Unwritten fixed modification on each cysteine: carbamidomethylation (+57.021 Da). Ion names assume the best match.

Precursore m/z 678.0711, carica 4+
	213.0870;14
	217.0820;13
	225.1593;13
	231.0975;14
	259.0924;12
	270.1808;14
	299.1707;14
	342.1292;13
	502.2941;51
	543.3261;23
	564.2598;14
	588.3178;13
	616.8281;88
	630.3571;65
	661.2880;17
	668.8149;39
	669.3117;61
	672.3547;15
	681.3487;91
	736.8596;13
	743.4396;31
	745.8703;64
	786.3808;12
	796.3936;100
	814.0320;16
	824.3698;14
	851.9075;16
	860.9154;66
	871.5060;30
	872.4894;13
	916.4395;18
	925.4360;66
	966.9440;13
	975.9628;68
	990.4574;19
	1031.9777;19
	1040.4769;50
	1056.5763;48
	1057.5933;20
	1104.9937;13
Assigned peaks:
* 796.3936 = y15++
* 681.3487 = y13++
* 616.8281 = y12++
* 975.9628 = y18++
* 925.4360 = y17++
* 860.9154 = y16++
* 745.8703 = y14++
* 502.2941 = y9++
* 1040.4769 = y19++
* 916.4395 = y17-H2O++
* 814.0320 = y23+++
* 851.9075 = y16-H2O++
* 213.0870 = internal ET-H2O
* 270.1808 = b3
* 231.0975 = internal ET
* 588.3178 = y11++
* 736.8596 = y14-H2O++
* 1104.9937 = y20++
* 217.0820 = internal SE
* 259.0924 = internal EE
Leading candidate: GLVGSSEETEETEEGGDGGKRPSFVR [very likely]
Molecular formula: C111H177N33O46
Monoisotopic mass: 2708.2525 Da
Matched intensity: 62%
Protein match: Uncharacterized protein (Esi_0000_0063, D8LAW7)
Position in protein: 386-411

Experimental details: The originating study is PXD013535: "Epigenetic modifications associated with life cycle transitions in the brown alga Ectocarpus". Species: Ectocarpus siliculosus. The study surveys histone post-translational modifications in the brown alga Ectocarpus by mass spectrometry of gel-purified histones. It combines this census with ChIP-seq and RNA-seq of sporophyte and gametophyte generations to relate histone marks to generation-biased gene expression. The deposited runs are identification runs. Conditions of this sample: strain: Ec32; material: histones from isolated nuclei; extract: acid-extracted histones, SDS-PAGE gel band, protease digest. Digestion was done with trypsin. Instrument: Q Exactive HF-X (fragmentation by HCD).